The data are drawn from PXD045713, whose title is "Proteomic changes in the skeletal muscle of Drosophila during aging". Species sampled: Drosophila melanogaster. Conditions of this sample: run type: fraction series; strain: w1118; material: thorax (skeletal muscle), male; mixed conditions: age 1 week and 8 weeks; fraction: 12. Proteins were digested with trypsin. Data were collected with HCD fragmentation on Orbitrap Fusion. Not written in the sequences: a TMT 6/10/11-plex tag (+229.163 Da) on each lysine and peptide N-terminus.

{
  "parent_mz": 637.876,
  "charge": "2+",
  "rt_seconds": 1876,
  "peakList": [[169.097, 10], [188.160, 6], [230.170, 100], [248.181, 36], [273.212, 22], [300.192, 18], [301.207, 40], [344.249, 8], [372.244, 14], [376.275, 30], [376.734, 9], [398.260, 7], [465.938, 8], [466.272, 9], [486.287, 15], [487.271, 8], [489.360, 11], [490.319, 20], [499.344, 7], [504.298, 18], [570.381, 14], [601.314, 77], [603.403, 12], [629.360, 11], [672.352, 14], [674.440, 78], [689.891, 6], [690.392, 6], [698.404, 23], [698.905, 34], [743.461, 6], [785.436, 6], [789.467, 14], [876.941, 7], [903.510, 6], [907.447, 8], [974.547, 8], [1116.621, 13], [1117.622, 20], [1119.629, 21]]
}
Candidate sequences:
1) AANDAINK (prob. 0.99)
PTMs: only the fixed ones | Elemental formula: C49[13C]8H97N13[15N]2O17 | Share of listed intensity explained: 61% | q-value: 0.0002 | Order not fixed by the main ion series: none
Fragment assignments:
mz,ion
376.275,y1
490.319,y2
603.403,y3
674.440,y4
789.467,y5
903.510,y6
974.547,y7
301.207,b1
372.244,b2
486.287,b3
601.314,b4
672.352,b5
785.436,b6
273.212,a1
344.249,a2
629.360,precursor-NH3^2
230.170,intact tag